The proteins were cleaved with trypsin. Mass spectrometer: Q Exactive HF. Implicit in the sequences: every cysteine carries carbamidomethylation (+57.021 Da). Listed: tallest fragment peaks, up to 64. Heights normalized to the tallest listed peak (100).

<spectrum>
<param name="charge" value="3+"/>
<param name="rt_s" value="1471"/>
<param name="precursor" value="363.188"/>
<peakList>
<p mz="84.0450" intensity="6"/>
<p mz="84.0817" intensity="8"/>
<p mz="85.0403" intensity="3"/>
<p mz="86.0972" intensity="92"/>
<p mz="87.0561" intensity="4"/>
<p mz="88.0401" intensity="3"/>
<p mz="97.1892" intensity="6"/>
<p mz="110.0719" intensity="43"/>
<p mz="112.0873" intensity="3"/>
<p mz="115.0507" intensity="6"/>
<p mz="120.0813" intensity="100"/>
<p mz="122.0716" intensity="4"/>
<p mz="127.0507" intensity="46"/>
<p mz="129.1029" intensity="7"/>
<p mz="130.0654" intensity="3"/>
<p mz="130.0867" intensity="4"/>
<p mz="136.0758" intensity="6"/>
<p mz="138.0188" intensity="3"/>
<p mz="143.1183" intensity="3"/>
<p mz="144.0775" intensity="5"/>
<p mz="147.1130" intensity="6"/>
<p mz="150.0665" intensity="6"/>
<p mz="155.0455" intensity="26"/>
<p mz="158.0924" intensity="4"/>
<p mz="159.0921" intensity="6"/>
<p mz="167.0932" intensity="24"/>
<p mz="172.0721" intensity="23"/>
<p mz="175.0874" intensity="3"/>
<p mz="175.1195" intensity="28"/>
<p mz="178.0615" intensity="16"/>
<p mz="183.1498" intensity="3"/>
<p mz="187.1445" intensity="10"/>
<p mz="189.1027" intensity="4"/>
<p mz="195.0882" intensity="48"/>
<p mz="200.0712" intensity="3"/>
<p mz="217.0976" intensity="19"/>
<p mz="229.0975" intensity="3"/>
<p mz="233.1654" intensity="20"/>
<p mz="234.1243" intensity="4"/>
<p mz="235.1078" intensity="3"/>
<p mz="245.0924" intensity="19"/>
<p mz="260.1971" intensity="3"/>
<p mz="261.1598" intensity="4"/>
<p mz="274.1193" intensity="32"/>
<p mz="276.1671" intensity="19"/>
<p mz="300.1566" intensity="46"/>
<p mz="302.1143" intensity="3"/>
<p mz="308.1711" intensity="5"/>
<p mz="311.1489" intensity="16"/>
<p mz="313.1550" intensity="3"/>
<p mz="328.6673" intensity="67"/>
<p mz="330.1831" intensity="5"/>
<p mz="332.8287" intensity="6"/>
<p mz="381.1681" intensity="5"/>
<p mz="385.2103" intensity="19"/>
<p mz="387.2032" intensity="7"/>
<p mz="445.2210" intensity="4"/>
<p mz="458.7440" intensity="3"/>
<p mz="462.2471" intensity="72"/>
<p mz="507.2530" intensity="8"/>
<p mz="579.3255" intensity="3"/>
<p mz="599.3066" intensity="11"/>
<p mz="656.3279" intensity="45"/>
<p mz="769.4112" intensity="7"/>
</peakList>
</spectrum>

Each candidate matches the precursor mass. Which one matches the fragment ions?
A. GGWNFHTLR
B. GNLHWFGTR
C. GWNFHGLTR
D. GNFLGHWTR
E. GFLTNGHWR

D, GNFLGHWTR. A count of matched b and y ions gives 2 for A, 4 for B, 2 for C, 11 for D and 1 for E.

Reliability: almost certain, 99%
Marked peaks: imm(F) (120.08) | imm(L/I) (86.10) | y3 (462.25) | y5^2+ (328.67) | internal GH (195.09) | y4^2+ (300.16) | y5 (656.33) | imm(H) (110.07) | y1 (175.12) | b2-NH3 (155.05) | internal GH-CO (167.09) | b2 (172.07) | internal FL-CO (233.17) | y6^2+ (385.21) | y2 (276.17) | y4 (599.31) | y8-NH3^2+ (507.25) | y6 (769.41) | imm(W) (159.09) | a2 (144.08) | internal LGH (308.17) | internal GHW (381.17) | imm(N) (87.06) | y3-NH3 (445.22) | internal FL (261.16) | y1-NH3 (158.09) | b3-NH3 (302.11) | y7^2+ (458.74) | imm(R-NH3) (112.09)